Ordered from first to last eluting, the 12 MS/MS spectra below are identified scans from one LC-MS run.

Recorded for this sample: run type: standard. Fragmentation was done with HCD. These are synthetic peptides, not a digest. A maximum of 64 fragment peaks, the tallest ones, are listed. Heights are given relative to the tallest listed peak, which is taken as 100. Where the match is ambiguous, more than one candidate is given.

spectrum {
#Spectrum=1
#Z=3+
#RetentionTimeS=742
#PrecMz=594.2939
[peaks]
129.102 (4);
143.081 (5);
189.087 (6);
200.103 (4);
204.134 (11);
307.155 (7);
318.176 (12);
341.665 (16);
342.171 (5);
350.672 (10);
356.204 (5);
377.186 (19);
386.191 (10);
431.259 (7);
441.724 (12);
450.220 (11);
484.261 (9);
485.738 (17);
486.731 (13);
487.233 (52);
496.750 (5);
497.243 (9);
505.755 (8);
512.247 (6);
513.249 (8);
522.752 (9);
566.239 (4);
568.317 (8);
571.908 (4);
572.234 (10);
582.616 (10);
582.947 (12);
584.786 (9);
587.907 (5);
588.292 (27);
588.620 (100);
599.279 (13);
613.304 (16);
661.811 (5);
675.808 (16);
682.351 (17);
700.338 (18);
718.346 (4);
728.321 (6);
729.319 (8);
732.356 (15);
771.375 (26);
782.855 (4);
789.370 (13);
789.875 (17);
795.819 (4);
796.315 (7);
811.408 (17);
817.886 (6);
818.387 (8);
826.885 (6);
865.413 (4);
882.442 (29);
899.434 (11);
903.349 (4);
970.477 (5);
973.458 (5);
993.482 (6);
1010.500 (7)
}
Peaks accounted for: 129.102 (y1-18) | 200.103 (AQ internal) | 204.134 (y2) | 307.155 (b5^2) | 318.176 (y3) | 341.665 (b6-18^2) | 350.672 (b6^2) | 356.204 (b3) | 377.186 (b7-18^2) | 386.191 (b7^2) | 431.259 (y4) | 441.724 (y8^2) | 450.220 (b8^2) | 484.261 (b4) | 485.738 (b9^2) | 496.750 (y9-18^2) | 497.243 (y9-17^2) | 505.755 (y9^2) | 568.317 (y5) | 584.786 (y11^2) | 588.292 (precursor-18^3) | 588.620 (precursor-17^3) | 613.304 (b5) | 675.808 (b12^2) | 700.338 (b6) | 732.356 (b13^2) | 771.375 (b7) | 789.370 (b14^2) | 789.875 (b14^2 isotope) | 811.408 (y7) | 817.886 (b15^2) | 818.387 (b15^2 isotope) | 865.413 (y8-17) | 882.442 (y8) | 899.434 (b8) | 970.477 (b9) | 993.482 (y9-17) | 1010.500 (y9)
Hits:
* RAQQESAQAENHLNGK	high, 99%
Molecular formula: C71H117N27O27 | Precursor mass error: -0.8 ppm | Neutral mass: 1779.860 Da

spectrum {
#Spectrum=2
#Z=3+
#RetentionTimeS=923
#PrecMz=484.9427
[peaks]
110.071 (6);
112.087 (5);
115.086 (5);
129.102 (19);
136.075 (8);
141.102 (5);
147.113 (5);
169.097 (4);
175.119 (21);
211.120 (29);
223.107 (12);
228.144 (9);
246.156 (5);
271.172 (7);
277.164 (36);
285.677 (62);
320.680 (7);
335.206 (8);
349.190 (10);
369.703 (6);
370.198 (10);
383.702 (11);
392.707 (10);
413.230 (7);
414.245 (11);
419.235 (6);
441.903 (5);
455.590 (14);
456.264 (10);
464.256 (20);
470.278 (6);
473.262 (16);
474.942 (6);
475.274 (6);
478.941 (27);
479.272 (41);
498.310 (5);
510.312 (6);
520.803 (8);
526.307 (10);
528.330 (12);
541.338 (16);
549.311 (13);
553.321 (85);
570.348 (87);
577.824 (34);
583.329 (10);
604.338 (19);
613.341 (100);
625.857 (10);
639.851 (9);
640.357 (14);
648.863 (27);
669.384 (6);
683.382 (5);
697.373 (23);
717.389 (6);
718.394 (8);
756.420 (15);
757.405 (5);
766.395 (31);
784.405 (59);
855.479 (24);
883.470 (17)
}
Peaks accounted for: 112.087 (imm. R-17) | 141.102 (PA-28 internal) | 169.097 (PA internal) | 175.119 (y1) | 211.120 (b2-17) | 228.144 (b2) | 246.156 (y2) | 277.164 (y5-17^2) | 285.677 (y5^2) | 320.680 (b8^2) | 335.206 (y6^2) | 349.190 (b9^2) | 383.702 (b10-18^2) | 392.707 (b10^2) | 413.230 (b5) | 456.264 (y4-17) | 464.256 (y10^2) | 478.941 (precursor-18^3) | 479.272 (precursor-17^3) | 498.310 (a6) | 520.803 (y11^2) | 526.307 (b6) | 549.311 (y12^2) | 553.321 (y5-17) | 570.348 (y5) | 577.824 (y13^2) | 583.329 (b7) | 604.338 (b14^2) | 613.341 (y14^2) | 639.851 (b15^2) | 640.357 (b8) | 697.373 (b9) | 766.395 (b10-18) | 784.405 (b10) | 855.479 (a11) | 883.470 (b11)
Hits:
* ARAGGLGGGSVPARAR	high, 99%
Molecular formula: C59H105N25O18 | Precursor mass error: -0.5 ppm | Neutral mass: 1451.806 Da

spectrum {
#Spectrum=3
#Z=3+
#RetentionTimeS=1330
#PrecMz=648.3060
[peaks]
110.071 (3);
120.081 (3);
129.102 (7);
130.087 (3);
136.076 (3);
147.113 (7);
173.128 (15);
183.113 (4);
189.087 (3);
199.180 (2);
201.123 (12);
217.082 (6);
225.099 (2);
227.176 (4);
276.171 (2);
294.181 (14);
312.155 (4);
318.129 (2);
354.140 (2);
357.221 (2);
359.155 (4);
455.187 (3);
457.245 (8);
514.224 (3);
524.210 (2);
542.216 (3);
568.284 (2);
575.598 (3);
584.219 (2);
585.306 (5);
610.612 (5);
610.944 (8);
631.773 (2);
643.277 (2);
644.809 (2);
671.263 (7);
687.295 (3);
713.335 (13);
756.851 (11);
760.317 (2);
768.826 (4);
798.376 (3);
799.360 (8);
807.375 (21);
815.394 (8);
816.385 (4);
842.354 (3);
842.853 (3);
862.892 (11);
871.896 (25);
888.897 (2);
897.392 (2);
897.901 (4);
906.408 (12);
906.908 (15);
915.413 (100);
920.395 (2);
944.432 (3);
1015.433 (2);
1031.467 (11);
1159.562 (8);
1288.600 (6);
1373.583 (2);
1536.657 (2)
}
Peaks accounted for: 110.071 (imm. H) | 120.081 (imm. F) | 129.102 (y1-18) | 130.087 (y1-17) | 136.076 (imm. Y) | 147.113 (y1) | 173.128 (a2) | 183.113 (b2-18) | 189.087 (TS internal) | 201.123 (b2) | 217.082 (SE internal) | 225.099 (SH internal) | 276.171 (y2-18) | 294.181 (y2) | 312.155 (b3-18) | 318.129 (SET internal) | 354.140 (SHE internal) | 359.155 (TEQ internal) | 455.187 (ETSH internal) | 457.245 (y3) | 585.306 (y4) | 610.612 (y15^3) | 610.944 (y15^3 isotope) | 644.809 (y10^2) | 713.335 (y11^2) | 756.851 (y12^2) | 807.375 (y13^2) | 815.394 (y6) | 862.892 (y14-18^2) | 871.896 (y14^2) | 906.408 (y15-18^2) | 906.908 (y15-17^2) | 915.413 (y15^2) | 944.432 (y7) | 1031.467 (y8) | 1159.562 (y9) | 1288.600 (y10)
Hits:
* ISETSHEKSETEQYFK	high, 99%
Molecular formula: C84H127N21O32 | Precursor mass error: +0.3 ppm | Neutral mass: 1941.896 Da

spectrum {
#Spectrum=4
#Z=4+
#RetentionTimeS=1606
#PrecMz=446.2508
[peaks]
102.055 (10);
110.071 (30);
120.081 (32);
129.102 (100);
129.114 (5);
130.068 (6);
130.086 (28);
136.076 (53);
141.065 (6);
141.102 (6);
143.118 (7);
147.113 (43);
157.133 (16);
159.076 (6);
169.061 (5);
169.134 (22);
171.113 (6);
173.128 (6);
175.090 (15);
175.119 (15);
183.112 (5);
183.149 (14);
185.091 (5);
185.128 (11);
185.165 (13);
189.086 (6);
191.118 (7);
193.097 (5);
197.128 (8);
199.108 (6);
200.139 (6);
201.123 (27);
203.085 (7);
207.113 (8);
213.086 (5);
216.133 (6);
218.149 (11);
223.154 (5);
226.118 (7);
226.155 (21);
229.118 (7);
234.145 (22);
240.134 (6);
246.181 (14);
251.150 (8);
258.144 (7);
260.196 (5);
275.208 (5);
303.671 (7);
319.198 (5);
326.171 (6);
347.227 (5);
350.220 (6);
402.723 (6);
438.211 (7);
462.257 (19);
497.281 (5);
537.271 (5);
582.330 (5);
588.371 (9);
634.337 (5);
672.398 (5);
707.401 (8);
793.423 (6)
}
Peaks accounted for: 102.055 (imm. E) | 129.102 (y1-18) | 130.086 (y1-17) | 147.113 (y1) | 175.090 (a2) | 203.085 (b2) | 216.133 (y2-18) | 234.145 (y2) | 347.227 (y3) | 462.257 (y4) | 672.398 (y6)
Hits:
* MAPKTPIKNEPIDLSK	fairly high, 90%
Molecular formula: C79H136N20O24S | Precursor mass error: -0.9 ppm | Neutral mass: 1780.974 Da

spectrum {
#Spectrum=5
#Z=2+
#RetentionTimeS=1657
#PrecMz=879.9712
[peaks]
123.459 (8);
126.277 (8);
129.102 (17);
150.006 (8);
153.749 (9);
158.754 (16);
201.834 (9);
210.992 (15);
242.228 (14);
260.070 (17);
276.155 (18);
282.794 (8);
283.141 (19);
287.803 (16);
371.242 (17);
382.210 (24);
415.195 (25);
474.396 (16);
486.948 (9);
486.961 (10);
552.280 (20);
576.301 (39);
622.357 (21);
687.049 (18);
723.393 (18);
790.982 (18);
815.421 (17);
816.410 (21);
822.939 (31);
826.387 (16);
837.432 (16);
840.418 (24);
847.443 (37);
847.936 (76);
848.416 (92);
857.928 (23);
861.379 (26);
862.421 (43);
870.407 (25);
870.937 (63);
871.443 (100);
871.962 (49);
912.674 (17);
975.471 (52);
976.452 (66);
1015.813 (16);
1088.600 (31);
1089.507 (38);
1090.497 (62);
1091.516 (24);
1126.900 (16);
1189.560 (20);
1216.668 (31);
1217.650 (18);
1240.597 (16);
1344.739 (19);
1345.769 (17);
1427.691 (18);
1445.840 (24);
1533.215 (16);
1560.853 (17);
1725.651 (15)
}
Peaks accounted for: 129.102 (y1-18) | 276.155 (y2) | 415.195 (b4) | 576.301 (y5) | 723.393 (y13^2) | 822.939 (y15^2) | 847.443 (y8) | 871.443 (precursor-17^2) | 1088.600 (y10) | 1216.668 (y11) | 1344.739 (y12)
Hits:
* NAQTKQLQTAVSNVEK	high, 99%
Molecular formula: C73H127N23O27 | Precursor mass error: +0.4 ppm | Neutral mass: 1757.928 Da

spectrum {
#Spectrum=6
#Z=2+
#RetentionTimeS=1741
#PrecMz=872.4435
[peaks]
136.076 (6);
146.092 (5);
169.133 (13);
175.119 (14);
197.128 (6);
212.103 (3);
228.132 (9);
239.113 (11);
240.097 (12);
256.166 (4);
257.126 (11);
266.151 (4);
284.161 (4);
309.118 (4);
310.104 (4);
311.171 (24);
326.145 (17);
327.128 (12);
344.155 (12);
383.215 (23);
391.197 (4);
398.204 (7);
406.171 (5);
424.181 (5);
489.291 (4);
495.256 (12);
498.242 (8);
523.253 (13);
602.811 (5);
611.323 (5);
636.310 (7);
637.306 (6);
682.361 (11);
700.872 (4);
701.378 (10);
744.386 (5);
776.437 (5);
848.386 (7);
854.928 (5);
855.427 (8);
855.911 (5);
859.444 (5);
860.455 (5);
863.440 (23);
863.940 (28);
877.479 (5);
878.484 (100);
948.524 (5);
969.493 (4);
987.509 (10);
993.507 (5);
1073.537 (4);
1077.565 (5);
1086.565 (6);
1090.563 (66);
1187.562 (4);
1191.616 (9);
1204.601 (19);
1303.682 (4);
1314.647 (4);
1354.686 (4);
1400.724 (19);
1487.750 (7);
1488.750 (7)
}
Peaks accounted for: 169.133 (PV-28 internal) | 175.119 (y1) | 197.128 (PV internal) | 212.103 (NP internal) | 239.113 (b2-18) | 240.097 (b2-17) | 257.126 (b2) | 266.151 (SPV-18 internal) | 284.161 (SPV internal) | 311.171 (PVN internal) | 326.145 (b3-18) | 327.128 (b3-17) | 344.155 (b3) | 383.215 (y3) | 398.204 (SPVN internal) | 424.181 (b4-17) | 498.242 (y4) | 523.253 (b5-17) | 602.811 (y11^2) | 611.323 (y5) | 636.310 (b6-18) | 637.306 (b6-17) | 682.361 (y6) | 700.872 (y13^2) | 744.386 (y14^2) | 848.386 (b8-18) | 863.440 (precursor-18^2) | 863.940 (precursor-17^2) | 878.484 (y8) | 993.507 (y9) | 1073.537 (y10-17) | 1090.563 (y10) | 1187.562 (y11-17) | 1204.601 (y11) | 1303.682 (y12) | 1400.724 (y13) | 1487.750 (y14) | 1488.750 (y14 isotope)
Hits:
* QQSPVNPDPVALDAHR	high, 99%
Molecular formula: C74H118N24O25 | Precursor mass error: +1.4 ppm | Neutral mass: 1742.872 Da

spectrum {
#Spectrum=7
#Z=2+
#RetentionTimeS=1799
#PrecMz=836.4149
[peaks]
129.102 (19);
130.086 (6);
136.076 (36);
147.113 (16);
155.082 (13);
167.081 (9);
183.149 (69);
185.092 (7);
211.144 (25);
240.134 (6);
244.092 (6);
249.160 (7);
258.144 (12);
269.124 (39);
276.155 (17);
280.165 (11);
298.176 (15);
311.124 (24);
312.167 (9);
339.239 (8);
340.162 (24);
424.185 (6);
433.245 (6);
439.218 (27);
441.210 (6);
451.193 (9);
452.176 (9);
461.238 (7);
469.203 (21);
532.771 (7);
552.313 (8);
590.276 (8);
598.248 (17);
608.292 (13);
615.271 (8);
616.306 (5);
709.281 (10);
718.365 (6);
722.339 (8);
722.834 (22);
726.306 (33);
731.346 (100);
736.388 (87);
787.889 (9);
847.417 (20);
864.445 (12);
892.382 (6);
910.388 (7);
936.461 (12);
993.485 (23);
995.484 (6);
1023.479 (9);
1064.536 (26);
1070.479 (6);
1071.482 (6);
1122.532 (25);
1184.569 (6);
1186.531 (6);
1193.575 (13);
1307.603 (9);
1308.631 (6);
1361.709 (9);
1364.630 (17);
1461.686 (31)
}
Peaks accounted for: 129.102 (y1-18) | 130.086 (y1-17) | 136.076 (imm. Y) | 147.113 (y1) | 155.082 (PG internal) | 167.081 (PS-18 internal) | 183.149 (a2) | 185.092 (PS internal) | 211.144 (b2) | 258.144 (y2-18) | 269.124 (PGN internal) | 276.155 (y2) | 280.165 (PSL-18 internal) | 298.176 (PSL internal) | 340.162 (PGNA internal) | 439.218 (y3) | 461.238 (PSLY internal) | 469.203 (PGNAE internal) | 598.248 (PGNAEE internal) | 722.339 (y13-18^2) | 722.834 (y13-17^2) | 731.346 (y13^2) | 736.388 (y6) | 787.889 (y14^2) | 847.417 (y7-17) | 864.445 (y7) | 993.485 (y8) | 1122.532 (y9) | 1193.575 (y10) | 1307.603 (y11) | 1364.630 (y12) | 1461.686 (y13)
Hits:
* PLPGNAEEQPSLYEK	high, 99%
Molecular formula: C74H114N18O26 | Precursor mass error: +0.0 ppm | Neutral mass: 1670.815 Da

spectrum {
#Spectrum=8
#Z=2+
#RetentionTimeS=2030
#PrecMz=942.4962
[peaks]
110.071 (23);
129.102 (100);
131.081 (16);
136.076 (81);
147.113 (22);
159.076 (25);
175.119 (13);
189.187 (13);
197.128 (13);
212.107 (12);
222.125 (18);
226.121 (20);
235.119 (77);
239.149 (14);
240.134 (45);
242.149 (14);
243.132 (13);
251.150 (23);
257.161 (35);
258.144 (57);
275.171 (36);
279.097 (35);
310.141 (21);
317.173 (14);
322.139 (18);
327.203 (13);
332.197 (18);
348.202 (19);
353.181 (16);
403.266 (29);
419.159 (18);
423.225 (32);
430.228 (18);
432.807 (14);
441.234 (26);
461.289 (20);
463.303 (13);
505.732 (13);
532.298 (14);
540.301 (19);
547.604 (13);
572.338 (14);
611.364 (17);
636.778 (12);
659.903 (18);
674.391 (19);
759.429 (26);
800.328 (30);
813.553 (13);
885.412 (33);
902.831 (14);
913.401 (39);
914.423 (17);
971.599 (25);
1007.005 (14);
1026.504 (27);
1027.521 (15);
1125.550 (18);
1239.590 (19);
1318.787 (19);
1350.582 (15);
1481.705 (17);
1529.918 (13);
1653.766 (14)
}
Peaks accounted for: 110.071 (imm. H) | 129.102 (y1-18) | 131.081 (a2) | 136.076 (imm. Y) | 147.113 (y1) | 159.076 (b2) | 257.161 (y2-18) | 258.144 (y2-17) | 275.171 (y2) | 322.139 (b3) | 327.203 (LVN internal) | 348.202 (PHL internal) | 403.266 (y3) | 419.159 (b4-18) | 461.289 (PHLL internal) | 463.303 (HLLV internal) | 611.364 (y10^2) | 659.903 (y11^2) | 759.429 (y6) | 800.328 (b7) | 885.412 (a8) | 913.401 (b8) | 971.599 (y8) | 1026.504 (b9) | 1125.550 (b10) | 1239.590 (b11) | 1318.787 (y11) | 1481.705 (b13)
Hits:
* SAYDEPHLLVNIEKQK	high, 99%
Molecular formula: C84H134N22O27 | Precursor mass error: -0.5 ppm | Neutral mass: 1882.978 Da

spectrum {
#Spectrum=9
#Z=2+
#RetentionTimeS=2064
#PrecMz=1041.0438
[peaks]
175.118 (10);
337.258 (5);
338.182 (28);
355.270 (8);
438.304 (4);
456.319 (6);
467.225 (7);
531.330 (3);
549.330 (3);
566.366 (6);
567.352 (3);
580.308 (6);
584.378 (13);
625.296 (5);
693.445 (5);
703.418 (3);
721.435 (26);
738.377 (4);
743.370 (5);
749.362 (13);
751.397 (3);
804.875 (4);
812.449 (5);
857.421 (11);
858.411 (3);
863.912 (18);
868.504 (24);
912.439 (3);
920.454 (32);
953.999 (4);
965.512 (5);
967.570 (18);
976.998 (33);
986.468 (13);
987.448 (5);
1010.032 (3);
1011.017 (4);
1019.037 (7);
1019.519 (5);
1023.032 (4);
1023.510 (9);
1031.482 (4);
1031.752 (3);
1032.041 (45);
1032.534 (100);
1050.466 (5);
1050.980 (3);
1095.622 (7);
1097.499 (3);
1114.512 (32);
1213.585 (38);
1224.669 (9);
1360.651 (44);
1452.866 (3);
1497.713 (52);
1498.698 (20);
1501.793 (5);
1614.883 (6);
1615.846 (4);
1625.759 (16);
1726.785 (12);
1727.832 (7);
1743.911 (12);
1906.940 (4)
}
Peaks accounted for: 175.118 (y1) | 337.258 (b3-18) | 338.182 (y2) | 355.270 (b3) | 438.304 (b4-18) | 456.319 (b4) | 467.225 (y3) | 566.366 (b5-18) | 567.352 (b5-17) | 580.308 (y4) | 584.378 (b5) | 693.445 (a6) | 703.418 (b6-18) | 721.435 (b6) | 743.370 (y5) | 749.362 (y11^2) | 751.397 (b12^2) | 804.875 (y12-17^2) | 857.421 (y6) | 863.912 (y13^2) | 868.504 (b7) | 920.454 (y14^2) | 953.999 (b15^2) | 967.570 (b8) | 976.998 (y15^2) | 986.468 (y7) | 1032.041 (precursor-18^2) | 1032.534 (precursor-17^2) | 1095.622 (b9) | 1097.499 (y8-17) | 1114.512 (y8) | 1213.585 (y9) | 1224.669 (b10) | 1360.651 (y10) | 1497.713 (y11) | 1501.793 (b12) | 1614.883 (b13) | 1625.759 (y12) | 1743.911 (b14) | 1906.940 (b15)
Hits:
* KLLTQHFVQENYLEYR	high, 99%
Molecular formula: C96H145N25O27 | Precursor mass error: -0.5 ppm | Neutral mass: 2080.073 Da

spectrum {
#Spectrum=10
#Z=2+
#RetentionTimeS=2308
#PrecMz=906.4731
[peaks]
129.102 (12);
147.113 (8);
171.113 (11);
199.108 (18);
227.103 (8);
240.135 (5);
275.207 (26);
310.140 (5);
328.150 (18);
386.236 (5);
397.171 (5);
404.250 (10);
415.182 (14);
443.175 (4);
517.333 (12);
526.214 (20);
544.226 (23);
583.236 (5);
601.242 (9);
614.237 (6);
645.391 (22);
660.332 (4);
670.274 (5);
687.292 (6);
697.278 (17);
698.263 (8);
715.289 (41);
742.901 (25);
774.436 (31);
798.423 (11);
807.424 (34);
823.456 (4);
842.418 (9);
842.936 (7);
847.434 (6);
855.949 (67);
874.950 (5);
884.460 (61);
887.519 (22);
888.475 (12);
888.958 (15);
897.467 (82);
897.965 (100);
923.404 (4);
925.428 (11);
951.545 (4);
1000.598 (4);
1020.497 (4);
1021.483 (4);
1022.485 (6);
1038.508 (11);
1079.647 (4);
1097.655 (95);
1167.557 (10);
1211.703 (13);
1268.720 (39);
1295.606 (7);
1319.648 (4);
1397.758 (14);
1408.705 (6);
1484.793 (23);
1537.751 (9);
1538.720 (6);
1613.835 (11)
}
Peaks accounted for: 129.102 (y1-18) | 147.113 (y1) | 171.113 (a2) | 199.108 (b2) | 227.103 (PE internal) | 275.207 (y2) | 310.140 (b3-18) | 328.150 (b3) | 386.236 (y3-18) | 397.171 (b4-18) | 404.250 (y3) | 415.182 (b4) | 443.175 (PESE internal) | 517.333 (y4) | 526.214 (b5-18) | 544.226 (b5) | 583.236 (b6-18) | 601.242 (b6) | 614.237 (PESEGN internal) | 645.391 (y5) | 687.292 (a7) | 697.278 (b7-18) | 698.263 (b7-17) | 715.289 (b7) | 742.901 (y13^2) | 774.436 (y6) | 798.423 (y14-18^2) | 807.424 (y14^2) | 847.434 (y15-17^2) | 855.949 (y15^2) | 887.519 (y7) | 897.467 (precursor-18^2) | 897.965 (precursor-17^2) | 925.428 (b9) | 1000.598 (y8) | 1020.497 (b10-18) | 1021.483 (b10-17) | 1038.508 (b10) | 1079.647 (y9-18) | 1097.655 (y9) | 1167.557 (b11) | 1211.703 (y10) | 1268.720 (y11) | 1295.606 (b12) | 1397.758 (y12) | 1408.705 (b13) | 1484.793 (y13) | 1537.751 (b14) | 1613.835 (y14)
Hits:
* TPESEGNPLLEQLEKK	high, 99%
Molecular formula: C78H130N20O29 | Precursor mass error: +0.2 ppm | Neutral mass: 1810.932 Da

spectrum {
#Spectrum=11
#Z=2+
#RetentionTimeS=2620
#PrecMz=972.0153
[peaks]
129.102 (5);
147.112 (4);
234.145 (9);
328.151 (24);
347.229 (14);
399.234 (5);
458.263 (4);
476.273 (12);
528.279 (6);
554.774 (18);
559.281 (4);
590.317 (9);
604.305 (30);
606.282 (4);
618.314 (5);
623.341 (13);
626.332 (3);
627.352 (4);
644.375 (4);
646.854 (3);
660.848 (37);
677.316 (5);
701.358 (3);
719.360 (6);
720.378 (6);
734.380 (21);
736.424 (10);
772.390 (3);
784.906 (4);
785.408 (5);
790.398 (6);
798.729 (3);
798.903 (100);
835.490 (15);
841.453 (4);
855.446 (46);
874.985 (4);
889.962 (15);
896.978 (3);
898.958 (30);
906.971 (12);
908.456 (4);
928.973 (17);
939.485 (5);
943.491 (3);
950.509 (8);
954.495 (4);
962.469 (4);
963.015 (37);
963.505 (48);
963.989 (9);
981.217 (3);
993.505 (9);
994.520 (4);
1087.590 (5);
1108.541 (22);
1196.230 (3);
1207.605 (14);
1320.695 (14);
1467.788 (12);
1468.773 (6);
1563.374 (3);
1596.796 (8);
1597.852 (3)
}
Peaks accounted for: 129.102 (y1-18) | 147.112 (y1) | 234.145 (y2) | 347.229 (y3) | 399.234 (b3) | 458.263 (y4-18) | 476.273 (y4) | 528.279 (b4) | 554.774 (b9^2) | 604.305 (b10^2) | 623.341 (y5) | 660.848 (b11^2) | 734.380 (b12^2) | 736.424 (y6) | 790.398 (b13-17^2) | 798.903 (b13^2) | 835.490 (y7) | 855.446 (b14^2) | 889.962 (b15-18^2) | 898.958 (b15^2) | 950.509 (y8) | 963.015 (precursor-18^2) | 963.505 (precursor-17^2) | 993.505 (b8) | 1087.590 (y9) | 1108.541 (b9) | 1207.605 (b10) | 1320.695 (b11) | 1596.796 (b13)
Hits:
* RIEEQSLHDVLFELSK	high, 99%
Molecular formula: C86H139N23O28 | Precursor mass error: +0.0 ppm | Neutral mass: 1942.016 Da

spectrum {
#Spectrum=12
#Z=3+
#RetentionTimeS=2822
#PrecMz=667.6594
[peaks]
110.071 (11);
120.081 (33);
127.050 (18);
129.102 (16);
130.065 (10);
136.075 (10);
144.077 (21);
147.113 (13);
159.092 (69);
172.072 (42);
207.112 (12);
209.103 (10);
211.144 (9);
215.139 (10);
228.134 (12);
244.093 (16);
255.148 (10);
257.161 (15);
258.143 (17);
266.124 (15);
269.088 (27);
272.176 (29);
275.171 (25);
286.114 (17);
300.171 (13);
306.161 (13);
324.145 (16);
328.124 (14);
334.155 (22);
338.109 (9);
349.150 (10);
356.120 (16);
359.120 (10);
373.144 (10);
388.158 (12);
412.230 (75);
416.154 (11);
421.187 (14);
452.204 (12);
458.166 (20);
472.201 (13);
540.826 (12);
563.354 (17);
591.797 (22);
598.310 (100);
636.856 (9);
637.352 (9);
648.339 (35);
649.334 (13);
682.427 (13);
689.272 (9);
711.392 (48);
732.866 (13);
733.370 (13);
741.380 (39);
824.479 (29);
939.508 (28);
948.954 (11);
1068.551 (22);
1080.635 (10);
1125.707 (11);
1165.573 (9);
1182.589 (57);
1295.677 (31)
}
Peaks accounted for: 110.071 (imm. H) | 120.081 (imm. F) | 129.102 (y1-18) | 144.077 (a2) | 147.113 (y1) | 159.092 (imm. W) | 172.072 (b2) | 228.134 (LN internal) | 244.093 (NE internal) | 257.161 (y2-18) | 258.143 (y2-17) | 266.124 (HQ internal) | 269.088 (b3-17) | 272.176 (WL-28 internal) | 275.171 (y2) | 286.114 (b3) | 300.171 (WL internal) | 306.161 (FW-28 internal) | 324.145 (WH internal) | 334.155 (FW internal) | 349.150 (NSF internal) | 356.120 (b4-17) | 359.120 (NED internal) | 373.144 (b4) | 412.230 (y3) | 421.187 (SFW internal) | 452.204 (WHQ internal) | 472.201 (LNED internal) | 591.797 (y9^2) | 598.310 (y4) | 648.339 (y10^2) | 689.272 (b6-17) | 711.392 (y5) | 732.866 (y11-17^2) | 733.370 (y11-17^2 isotope) | 741.380 (y11^2) | 824.479 (y6) | 939.508 (y7) | 1068.551 (y8) | 1165.573 (y9-17) | 1182.589 (y9) | 1295.677 (y10)
Hits:
* NGNSFWLNEDLIWHQK	high, 99%
Molecular formula: C92H129N25O26 | Precursor mass error: +1.2 ppm | Neutral mass: 1999.956 Da